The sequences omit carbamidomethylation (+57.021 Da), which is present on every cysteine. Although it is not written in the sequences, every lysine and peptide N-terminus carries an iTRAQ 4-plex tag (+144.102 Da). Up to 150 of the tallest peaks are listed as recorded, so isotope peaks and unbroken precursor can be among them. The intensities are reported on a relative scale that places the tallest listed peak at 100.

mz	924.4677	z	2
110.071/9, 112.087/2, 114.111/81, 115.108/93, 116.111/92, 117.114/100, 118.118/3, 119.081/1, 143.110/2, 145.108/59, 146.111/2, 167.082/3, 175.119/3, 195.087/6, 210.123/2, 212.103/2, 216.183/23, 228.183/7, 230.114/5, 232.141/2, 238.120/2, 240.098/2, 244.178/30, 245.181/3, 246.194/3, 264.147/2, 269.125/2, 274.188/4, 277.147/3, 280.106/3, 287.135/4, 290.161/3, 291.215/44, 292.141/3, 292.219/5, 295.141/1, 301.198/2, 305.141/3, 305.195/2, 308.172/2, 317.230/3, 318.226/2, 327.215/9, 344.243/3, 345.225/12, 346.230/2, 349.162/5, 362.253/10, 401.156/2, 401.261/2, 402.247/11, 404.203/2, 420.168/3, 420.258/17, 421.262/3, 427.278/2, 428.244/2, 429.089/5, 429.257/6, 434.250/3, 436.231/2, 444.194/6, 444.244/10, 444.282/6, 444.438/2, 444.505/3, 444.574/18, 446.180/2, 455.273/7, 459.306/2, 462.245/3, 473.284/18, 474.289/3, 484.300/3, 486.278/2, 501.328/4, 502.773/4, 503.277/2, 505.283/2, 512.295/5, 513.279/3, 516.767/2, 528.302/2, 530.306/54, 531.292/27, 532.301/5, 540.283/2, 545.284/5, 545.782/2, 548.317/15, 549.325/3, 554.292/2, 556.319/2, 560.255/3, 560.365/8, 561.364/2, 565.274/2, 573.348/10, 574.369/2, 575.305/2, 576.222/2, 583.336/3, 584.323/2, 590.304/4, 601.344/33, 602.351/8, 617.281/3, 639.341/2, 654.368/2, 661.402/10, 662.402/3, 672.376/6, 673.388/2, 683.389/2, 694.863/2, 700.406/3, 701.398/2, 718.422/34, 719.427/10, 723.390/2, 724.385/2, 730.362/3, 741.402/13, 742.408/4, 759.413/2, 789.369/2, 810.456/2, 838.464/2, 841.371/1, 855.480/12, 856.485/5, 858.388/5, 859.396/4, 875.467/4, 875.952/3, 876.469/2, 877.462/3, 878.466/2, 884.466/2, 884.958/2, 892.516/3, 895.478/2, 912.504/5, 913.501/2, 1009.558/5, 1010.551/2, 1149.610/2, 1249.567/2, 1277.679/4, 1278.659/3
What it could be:
- VTQGAAS(ph)PGHGIQEK [almost certain, 99%]
Modifications: phosphorylation on S7
Monoisotopic mass: 1846.9182 Da
Precursor mass error: +1.4 ppm
Intensity explained: 80%
Backbone bonds with an ion: 14 of 14
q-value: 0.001
Neutral mass: 1846.921 Da
Order not shown by the fragments: none
Ions assigned:
* 291.215 = y1
* 420.258 = y2
* 548.317 = y3
* 661.402 = y4
* 718.422 = y5
* 855.480 = y6
* 912.504 = y7
* 1009.558 = y8
* 505.283 = y8^2
* 244.178 = b1
* 345.225 = b2
* 473.284 = b3
* 530.306 = b4
* 601.344 = b5
* 672.376 = b6
* 274.188 = y1-NH3
* 402.247 = y2-H2O
* 531.292 = y3-NH3
* 700.406 = y5-H2O
* 701.398 = y5-NH3
* 1149.610 = y10-H3PO4
* 575.305 = y10-H3PO4^2
* 1277.679 = y12-H3PO4
* 639.341 = y12-H3PO4^2
* 327.215 = b2-H2O
* 455.273 = b3-H2O
* 512.295 = b4-H2O
* 513.279 = b4-NH3
* 583.336 = b5-H2O
* 654.368 = b6-H2O
* 741.402 = b7-H3PO4
* 895.478 = b9-H3PO4
* 516.767 = b10-H3PO4^2
* 545.284 = b11-H3PO4^2
* 216.183 = a1
* 317.230 = a2
* 573.348 = a5
* 195.087 = GH internal
* 212.103 = TQ-H2O internal
* 230.114 = TQ internal
* 269.125 = TQG-H2O internal
* 287.135 = TQG internal
* 292.141 = PGH internal
* 308.172 = HGI internal
* 349.162 = PGHG internal
* 436.231 = HGIQ internal
* 462.245 = PGHGI internal
* 590.304 = PGHGIQ internal
* 110.071 = imm. H
* 145.108 = cleaved tag
* 114.111 = reporter
* 115.108 = reporter
* 116.111 = reporter
* 117.114 = reporter
* 118.118 = reporter iso1
* 146.111 = cleaved tag iso1
* 245.181 = b1 iso1
* 292.219 = y1 iso1
* 346.230 = b2 iso1
* 421.262 = y2 iso1
* 474.289 = b3 iso1
* 532.301 = y3-NH3 iso1
* 545.782 = b11-H3PO4^2 iso1
* 549.325 = y3 iso1
* 602.351 = b5 iso1
* 662.402 = y4 iso1
* 673.388 = b6 iso1
* 719.427 = y5 iso1
* 742.408 = b7-H3PO4 iso1
* 856.485 = y6 iso1
* 913.501 = y7 iso1
* 1010.551 = y8 iso1

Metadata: Biological source: Homo sapiens. Conditions of this sample: strain: HCT116; material: cells; extract: IMAC phosphopeptide enrichment; itraq mix: metastatic clone (116, 117) and non-metastatic parent clone (114, 115). Proteolysis: trypsin. Measurements were performed with LTQ Orbitrap Velos as the instrument.